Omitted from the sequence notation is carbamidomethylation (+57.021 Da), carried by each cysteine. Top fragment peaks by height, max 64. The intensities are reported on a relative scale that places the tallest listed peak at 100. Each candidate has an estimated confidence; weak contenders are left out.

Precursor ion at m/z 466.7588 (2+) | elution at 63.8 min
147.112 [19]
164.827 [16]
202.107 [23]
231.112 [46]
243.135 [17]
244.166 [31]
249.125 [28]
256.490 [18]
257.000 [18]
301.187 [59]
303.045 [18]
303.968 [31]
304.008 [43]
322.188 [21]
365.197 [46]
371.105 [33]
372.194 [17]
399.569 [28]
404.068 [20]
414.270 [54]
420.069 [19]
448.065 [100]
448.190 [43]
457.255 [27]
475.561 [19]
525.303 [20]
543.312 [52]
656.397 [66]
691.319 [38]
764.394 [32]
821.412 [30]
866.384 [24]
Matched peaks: 147.112 = y1 +K, 244.166 = y2 +P, 301.187 = y3 +G, 414.270 = y4 +L, 543.312 = y5 +E, 656.397 = y6 +L, 525.303 = y5-H2O, 372.194 = b3-H2O, 249.125 = a2
Proposed peptides:
* EFLELGPK [firm]
Mods: none | Elemental formula: C44H69N9O13 | Monoisotopic mass: 931.5015 Da | Error: +1.7 ppm | Matched intensity: 33% | Species: Danio rerio

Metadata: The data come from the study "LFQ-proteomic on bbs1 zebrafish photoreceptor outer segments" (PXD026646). The sample was sourced from Danio rerio. Sample details: material: photoreceptor outer segments (retina); genotype: bbs1 knockout; time: adult, 5 months; extract: sucrose gradient enriched outer segments. Protein cleavage by trypsin. Fragmentation by HCD; spectra measured on Q Exactive HF.